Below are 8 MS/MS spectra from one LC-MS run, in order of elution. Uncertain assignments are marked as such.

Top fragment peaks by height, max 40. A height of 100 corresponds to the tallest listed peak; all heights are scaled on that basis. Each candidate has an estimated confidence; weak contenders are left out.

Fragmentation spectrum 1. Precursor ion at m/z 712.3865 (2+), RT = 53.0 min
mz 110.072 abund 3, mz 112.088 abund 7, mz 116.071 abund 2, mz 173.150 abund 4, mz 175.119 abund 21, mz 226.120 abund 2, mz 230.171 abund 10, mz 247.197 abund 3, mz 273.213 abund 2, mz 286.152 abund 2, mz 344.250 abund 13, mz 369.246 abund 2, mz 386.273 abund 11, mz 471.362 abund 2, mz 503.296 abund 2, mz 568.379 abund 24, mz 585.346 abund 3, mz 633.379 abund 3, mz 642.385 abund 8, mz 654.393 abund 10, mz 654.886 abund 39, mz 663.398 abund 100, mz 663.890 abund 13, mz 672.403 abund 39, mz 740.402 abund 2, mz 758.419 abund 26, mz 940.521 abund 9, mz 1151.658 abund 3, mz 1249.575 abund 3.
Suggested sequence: [+229.1629]-RIS[+79.9663]PASSLQR
Chance of being right: 90%
PTMs: a TMT 6/10/11-plex tag on the N-terminus and phosphorylation on S3; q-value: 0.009
Identified fragments: immonium R-NH3 at 112.088; y1 at 175.119; intact tag at 230.171; y2-NH3 at 286.152; b1 at 386.273; a2 at 471.362; y4 at 503.296; b3-H3PO4 at 568.379; p-H3PO4^2 at 663.398; y7-H2O at 740.402; y7 at 758.419; y9-H3PO4 at 940.521; b9-H3PO4 at 1151.658

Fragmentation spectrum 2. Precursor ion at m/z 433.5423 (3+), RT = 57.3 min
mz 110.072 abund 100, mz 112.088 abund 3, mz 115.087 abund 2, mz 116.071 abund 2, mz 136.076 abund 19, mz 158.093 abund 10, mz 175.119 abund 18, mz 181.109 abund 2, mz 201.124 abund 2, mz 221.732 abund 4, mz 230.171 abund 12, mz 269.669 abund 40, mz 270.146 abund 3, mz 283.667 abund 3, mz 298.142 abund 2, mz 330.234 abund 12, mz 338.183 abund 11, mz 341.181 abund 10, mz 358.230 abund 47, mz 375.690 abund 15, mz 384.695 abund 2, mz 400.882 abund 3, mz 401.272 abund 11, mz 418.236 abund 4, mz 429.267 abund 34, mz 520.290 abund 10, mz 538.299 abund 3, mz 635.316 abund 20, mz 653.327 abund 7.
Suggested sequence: [+229.1629]-QAHDS[+79.9663]LYR
Chance of being right: 99%
PTMs: a TMT 6/10/11-plex tag on the N-terminus and phosphorylation on S5
Identified fragments: immonium H at 110.072; immonium R-NH3 at 112.088; immonium Y at 136.076; y1-NH3 at 158.093; y1 at 175.119; intact tag at 230.171; b3^2 at 283.667; a1 at 330.234; y2 at 338.183; b4^2 at 341.181; b1 at 358.230; b5-H3PO4^2 at 375.690; p-H3PO4^3 at 400.882; a2 at 401.272; b2 at 429.267; y4-H3PO4 at 520.290; y5-H3PO4 at 635.316

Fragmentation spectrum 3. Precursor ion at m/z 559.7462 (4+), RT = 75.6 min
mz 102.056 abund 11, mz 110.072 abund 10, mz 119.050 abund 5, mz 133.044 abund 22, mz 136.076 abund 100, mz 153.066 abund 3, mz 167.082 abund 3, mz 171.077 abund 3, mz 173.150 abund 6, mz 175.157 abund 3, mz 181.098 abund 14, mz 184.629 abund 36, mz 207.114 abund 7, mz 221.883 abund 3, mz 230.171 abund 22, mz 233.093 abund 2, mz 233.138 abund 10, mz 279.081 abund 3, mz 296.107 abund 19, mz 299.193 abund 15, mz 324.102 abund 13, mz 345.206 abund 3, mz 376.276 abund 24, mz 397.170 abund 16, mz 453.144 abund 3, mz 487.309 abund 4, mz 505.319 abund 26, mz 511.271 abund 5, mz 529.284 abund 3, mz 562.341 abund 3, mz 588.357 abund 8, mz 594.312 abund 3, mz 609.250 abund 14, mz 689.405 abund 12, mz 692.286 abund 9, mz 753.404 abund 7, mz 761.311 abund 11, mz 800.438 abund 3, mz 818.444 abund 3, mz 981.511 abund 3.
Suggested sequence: [+229.1629]-S[+79.9663]PDTSAYC[+57.0215]YETM[+15.9949]EK[+229.1629]
Chance of being right: 90%
PTMs: a TMT 6/10/11-plex tag on the N-terminus, phosphorylation on S1, carbamidomethylation on C8, oxidation on M12 and a TMT 6/10/11-plex tag on K14; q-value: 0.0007
Identified fragments: immonium E at 102.056; immonium C(cam) at 133.044; immonium Y at 136.076; intact tag at 230.171; int YC[+57.0215]-CO at 296.107; int YC[+57.0215] at 324.102; y1 at 376.276; b1 at 397.170; int C[+57.0215]YE at 453.144; y2-H2O at 487.309; y2 at 505.319; b3-H3PO4 at 511.271; y3-CH4SO at 588.357; b3 at 609.250; y4-CH4SO at 689.405; b4-H2O at 692.286; y4 at 753.404; y5-CH4SO at 818.444; y6-CH4SO at 981.511

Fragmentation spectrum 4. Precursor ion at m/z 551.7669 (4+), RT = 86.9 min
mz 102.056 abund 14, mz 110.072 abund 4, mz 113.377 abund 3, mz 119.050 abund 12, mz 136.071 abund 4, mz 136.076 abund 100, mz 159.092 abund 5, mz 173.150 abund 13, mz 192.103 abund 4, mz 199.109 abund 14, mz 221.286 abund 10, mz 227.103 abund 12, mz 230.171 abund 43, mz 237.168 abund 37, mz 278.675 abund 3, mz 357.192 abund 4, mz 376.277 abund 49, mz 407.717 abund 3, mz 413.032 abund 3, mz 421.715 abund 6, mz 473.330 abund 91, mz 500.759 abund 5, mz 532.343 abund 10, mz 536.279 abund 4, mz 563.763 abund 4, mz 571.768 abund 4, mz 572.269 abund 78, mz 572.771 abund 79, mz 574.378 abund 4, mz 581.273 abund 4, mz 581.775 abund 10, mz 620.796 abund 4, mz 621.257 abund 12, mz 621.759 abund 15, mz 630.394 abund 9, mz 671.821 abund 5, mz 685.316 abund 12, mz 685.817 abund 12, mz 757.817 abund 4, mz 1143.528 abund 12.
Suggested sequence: [+229.1629]-S[+79.9663]REEEWDPEYTPK[+229.1629]
Chance of being right: 99%
PTMs: a TMT 6/10/11-plex tag on the N-terminus, phosphorylation on S1 and a TMT 6/10/11-plex tag on K13; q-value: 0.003
Identified fragments: immonium E at 102.056; immonium Y at 136.076; immonium W at 159.092; int TP at 199.109; int PE at 227.103; intact tag at 230.171; y2^2 at 237.168; b4-H3PO4^2 at 357.192; y1 at 376.277; b5-H3PO4^2 at 421.715; y2 at 473.330; b7-H3PO4^2 at 572.269; b7-H3PO4^2 iso1 at 572.771; y3 at 574.378; b8-H3PO4^2 at 620.796; b7^2 at 621.257; b7^2 iso1 at 621.759; b9-H3PO4^2 at 685.316; b9-H3PO4^2 iso1 at 685.817; b7-H3PO4 at 1143.528

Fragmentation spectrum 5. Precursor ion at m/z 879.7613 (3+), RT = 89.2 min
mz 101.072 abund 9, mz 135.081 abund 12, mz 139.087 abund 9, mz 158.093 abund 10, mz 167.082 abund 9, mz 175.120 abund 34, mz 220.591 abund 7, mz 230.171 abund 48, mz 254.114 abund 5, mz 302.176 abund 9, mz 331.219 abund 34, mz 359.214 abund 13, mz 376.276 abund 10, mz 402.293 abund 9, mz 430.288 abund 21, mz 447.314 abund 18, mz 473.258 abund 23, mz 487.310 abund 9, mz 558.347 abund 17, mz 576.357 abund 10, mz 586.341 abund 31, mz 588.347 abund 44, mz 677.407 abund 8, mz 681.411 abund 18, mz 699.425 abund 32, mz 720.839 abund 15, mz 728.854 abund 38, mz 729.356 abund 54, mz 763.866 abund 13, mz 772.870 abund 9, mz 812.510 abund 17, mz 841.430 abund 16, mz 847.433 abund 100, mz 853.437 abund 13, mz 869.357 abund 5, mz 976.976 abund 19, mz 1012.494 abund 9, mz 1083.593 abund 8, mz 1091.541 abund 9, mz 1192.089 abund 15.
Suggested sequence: [+229.1629]-ENLLLSDS[+79.9663]PPC[+57.0215]RENDAIQTR
Chance of being right: 70%
Not ruled out: [+229.1629]-ENLLLS[+79.9663]DSPPC[+57.0215]RENDAIQTR (20%)
The doubt is over which residue is modified.
Identified fragments for the leading candidate: immonium Q at 101.072; y1-NH3 at 158.093; y1 at 175.120; intact tag at 230.171; a1 at 331.219; b1 at 359.214; b2 at 473.258; a3 at 558.347; b3 at 586.341; y5 at 588.347; b4-H2O at 681.411; b4 at 699.425; y12^2 at 728.854; y12^2 iso1 at 729.356; b5 at 812.510; b8-H3PO4 at 1083.593

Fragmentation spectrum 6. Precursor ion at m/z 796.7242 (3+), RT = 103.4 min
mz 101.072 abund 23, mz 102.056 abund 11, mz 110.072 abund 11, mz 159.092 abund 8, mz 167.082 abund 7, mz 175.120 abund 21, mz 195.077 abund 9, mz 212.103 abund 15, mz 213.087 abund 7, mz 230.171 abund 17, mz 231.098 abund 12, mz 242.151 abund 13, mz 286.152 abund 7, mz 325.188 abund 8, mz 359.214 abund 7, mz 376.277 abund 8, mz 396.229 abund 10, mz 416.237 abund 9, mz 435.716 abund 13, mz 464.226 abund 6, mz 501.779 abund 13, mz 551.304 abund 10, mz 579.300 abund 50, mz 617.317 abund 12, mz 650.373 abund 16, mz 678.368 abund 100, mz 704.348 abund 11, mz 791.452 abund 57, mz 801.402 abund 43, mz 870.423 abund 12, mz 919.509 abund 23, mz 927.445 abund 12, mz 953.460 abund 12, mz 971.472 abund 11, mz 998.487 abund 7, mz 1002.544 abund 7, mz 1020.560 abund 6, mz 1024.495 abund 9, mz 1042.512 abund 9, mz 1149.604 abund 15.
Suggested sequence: [+229.1629]-EGYVLQTEVATS[+79.9663]PSGAWQR
Chance of being right: 98%
PTMs: a TMT 6/10/11-plex tag on the N-terminus and phosphorylation on S12
Identified fragments: immonium Q at 101.072; immonium E at 102.056; immonium W at 159.092; y1 at 175.120; int TE-H2O at 213.087; intact tag at 230.171; int TE at 231.098; int LQ at 242.151; y2-NH3 at 286.152; b1 at 359.214; b2 at 416.237; y8-H3PO4^2 at 435.716; a3 at 551.304; b3 at 579.300; y5 at 617.317; a4 at 650.373; b4 at 678.368; y6 at 704.348; b5 at 791.452; y7 at 801.402; y8-H3PO4 at 870.423; b6 at 919.509; y9-H3PO4 at 971.472; b7-H2O at 1002.544; b7 at 1020.560; y10-H3PO4 at 1042.512; b8 at 1149.604

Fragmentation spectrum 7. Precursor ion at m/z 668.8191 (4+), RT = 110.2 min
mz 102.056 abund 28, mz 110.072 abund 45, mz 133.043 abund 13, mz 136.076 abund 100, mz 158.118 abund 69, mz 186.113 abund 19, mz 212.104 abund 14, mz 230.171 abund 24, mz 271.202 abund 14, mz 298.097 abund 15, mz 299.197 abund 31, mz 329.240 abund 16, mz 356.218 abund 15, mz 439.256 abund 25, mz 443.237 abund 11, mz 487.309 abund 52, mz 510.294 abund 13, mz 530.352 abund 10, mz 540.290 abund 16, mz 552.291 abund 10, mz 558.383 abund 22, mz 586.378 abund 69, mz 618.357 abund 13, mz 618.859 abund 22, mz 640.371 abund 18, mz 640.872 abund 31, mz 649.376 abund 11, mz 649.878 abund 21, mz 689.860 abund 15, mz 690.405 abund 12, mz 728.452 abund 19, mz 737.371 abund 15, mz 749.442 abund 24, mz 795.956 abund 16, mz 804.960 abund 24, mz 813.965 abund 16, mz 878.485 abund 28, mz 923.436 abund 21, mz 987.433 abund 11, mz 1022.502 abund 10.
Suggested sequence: [+229.1629]-VTGVYELSLC[+57.0215]HVADAGS[+79.9663]PGM[+15.9949]QR
Chance of being right: 85%
PTMs: a TMT 6/10/11-plex tag on the N-terminus, carbamidomethylation on C10, phosphorylation on S17 and oxidation on M20; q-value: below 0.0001
Identified fragments: immonium E at 102.056; immonium H at 110.072; immonium C(cam) at 133.043; immonium Y at 136.076; intact tag at 230.171; b1 at 329.240; y4-CH4SO at 443.237; b3 at 487.309; y5-CH4SO at 540.290; a4 at 558.383; b4 at 586.378; b5 at 749.442; b6 at 878.485; y10-H3PO4 at 987.433

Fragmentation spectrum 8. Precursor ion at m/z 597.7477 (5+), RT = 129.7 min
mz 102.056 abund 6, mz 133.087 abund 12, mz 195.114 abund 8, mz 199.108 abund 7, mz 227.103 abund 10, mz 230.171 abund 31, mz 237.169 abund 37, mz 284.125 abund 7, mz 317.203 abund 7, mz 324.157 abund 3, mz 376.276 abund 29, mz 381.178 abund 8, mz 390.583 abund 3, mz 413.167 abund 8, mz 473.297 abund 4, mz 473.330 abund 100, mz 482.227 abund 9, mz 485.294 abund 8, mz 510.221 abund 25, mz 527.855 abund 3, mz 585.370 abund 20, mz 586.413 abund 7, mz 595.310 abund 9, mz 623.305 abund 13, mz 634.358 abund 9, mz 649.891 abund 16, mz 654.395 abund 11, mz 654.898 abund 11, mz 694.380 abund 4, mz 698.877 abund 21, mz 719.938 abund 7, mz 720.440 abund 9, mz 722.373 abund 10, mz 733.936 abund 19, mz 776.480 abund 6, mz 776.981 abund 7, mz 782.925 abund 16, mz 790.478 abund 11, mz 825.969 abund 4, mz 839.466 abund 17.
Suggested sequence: [+229.1629]-SVS[+79.9663]LVK[+229.1629]DEPALPPEGELVLPK[+229.1629]
Chance of being right: 95%
PTMs: a TMT 6/10/11-plex tag on the N-terminus, phosphorylation on S3, a TMT 6/10/11-plex tag on K6 and a TMT 6/10/11-plex tag on K21; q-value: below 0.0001
Identified fragments: immonium E at 102.056; int PP at 195.114; int EP-CO at 199.108; int EP at 227.103; intact tag at 230.171; y2^2 at 237.169; int PEG at 284.125; b1 at 317.203; int PPE at 324.157; y1 at 376.276; int PPEG at 381.178; int DEPA at 413.167; int K[+229.1629]D at 473.297; y2 at 473.330; b3-H3PO4 at 485.294; int PPEGE at 510.221; b6-H3PO4^2 at 527.855; b7-H3PO4^2 at 585.370; y3 at 586.413; int PPEGEL at 623.305; b7^2 at 634.358; b8-H3PO4^2 at 649.891; y10^2 at 654.395; y10^2 iso1 at 654.898; b8^2 at 698.877; b10-H3PO4^2 at 733.936; b10^2 at 782.925; b11-H3PO4^2 at 790.478; b11^2 at 839.466

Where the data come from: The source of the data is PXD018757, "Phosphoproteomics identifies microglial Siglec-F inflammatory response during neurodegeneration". The sample was sourced from Mus musculus. Experimental condition: method: TMT labelled, phosphopeptide enrichment, LC-MS/MS. Digestion: trypsin. Fragmentation method: HCD.